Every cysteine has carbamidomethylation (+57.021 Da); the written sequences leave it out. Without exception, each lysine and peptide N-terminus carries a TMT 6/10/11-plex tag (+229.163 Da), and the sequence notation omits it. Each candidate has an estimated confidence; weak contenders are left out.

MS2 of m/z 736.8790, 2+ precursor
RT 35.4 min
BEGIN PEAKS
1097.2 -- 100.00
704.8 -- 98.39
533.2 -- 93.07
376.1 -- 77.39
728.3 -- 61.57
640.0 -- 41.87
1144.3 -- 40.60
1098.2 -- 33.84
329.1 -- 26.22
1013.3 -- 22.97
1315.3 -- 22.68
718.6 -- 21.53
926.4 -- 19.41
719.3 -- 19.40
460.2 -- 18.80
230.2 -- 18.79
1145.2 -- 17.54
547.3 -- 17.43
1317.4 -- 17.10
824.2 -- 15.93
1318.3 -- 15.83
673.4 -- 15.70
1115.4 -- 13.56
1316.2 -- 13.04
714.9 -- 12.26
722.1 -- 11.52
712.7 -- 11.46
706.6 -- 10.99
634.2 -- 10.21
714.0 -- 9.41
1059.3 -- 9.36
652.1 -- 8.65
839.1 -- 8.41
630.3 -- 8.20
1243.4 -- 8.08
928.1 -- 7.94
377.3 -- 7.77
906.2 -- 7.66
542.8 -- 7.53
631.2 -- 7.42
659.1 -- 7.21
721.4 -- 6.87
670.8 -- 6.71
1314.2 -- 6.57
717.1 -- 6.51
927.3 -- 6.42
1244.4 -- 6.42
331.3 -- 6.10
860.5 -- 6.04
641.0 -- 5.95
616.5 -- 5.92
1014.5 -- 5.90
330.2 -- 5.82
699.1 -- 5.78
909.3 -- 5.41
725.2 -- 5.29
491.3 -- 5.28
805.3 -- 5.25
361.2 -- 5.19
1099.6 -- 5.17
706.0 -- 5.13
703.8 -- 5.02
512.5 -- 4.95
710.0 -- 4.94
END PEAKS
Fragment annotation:
| m/z | ion |
|---|---|
| 376.1 | y1 |
| 491.3 | y2 |
| 839.1 | y5 |
| 926.4 | y6 |
| 1013.3 | y7 |
| 1144.3 | y8 |
| 329.1 | b1 |
| 460.2 | b2 |
| 547.3 | b3 |
| 1097.2 | b8 |
| 909.3 | y6-NH3 |
| 634.2 | b4 or y3-NH3 |
| 377.3 | y1 M+1 |
| 927.3 | y6 M+1 |
| 1014.5 | y7 M+1 |
| 1098.2 | b8 M+1 |
| 1145.2 | y8 M+1 |
Peptide: VMSSTSCDK, 0.99
Explained intensity: 38%
Backbone bonds with an ion: 6 of 8
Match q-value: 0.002
From protein: Nucleolar protein 8 (Nol8, Q3UHX0)
Location: 637-645
Precursor neutral mass: 1471.743 Da

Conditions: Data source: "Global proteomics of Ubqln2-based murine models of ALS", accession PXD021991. Species in the dataset: Homo sapiens and Mus musculus. Sample details: material: hippocampus; tmt channels: Ubqln2 knockout and wild type littermates mixed; method: TMT10-plex SPS-MS3, Orbitrap Fusion; fraction: 7. For digestion, trypsin was used. Peptide fragmentation: CID. Fragment masses are of low resolution, good to about 0.5 m/z.